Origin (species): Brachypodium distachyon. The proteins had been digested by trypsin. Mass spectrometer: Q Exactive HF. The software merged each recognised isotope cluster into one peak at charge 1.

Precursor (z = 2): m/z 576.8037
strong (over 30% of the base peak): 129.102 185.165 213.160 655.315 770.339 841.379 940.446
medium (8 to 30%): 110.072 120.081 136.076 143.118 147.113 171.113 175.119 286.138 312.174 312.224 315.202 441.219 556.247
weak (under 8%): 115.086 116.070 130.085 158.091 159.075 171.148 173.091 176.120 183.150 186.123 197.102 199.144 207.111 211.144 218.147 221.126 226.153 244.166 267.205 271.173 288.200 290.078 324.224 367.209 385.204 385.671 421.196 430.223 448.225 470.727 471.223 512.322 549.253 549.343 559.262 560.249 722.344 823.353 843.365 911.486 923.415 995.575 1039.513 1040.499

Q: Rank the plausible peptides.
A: {"IVVADVDEHR": "99%"}

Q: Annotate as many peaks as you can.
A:
y8	940.45
a2	185.17
b2	213.16
y7	841.38
y6	770.34
y5	655.32
y1	175.12
y2	312.17
y3	441.22
y4	556.25
b3	312.22
int VA	171.11
imm(H)	110.07
int VAD	286.14
int VA-28	143.12
int VV-28	171.15
y8^2	470.73
y9	1039.51
int VV	199.14
y7^2	421.20
y1-17	158.09
y8-17	923.42
y1 13C	176.12
y6^2	385.67

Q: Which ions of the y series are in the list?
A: y1, y2, y3, y4, y5, y6, y7, y8 and y9.

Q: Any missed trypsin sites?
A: None present.

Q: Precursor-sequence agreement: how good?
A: -0.6 ppm, based on a calculated m/z of 576.8040.

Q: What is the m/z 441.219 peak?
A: Identity of m/z 441.219: y3 - the last 3 residues (EHR), charge 1+.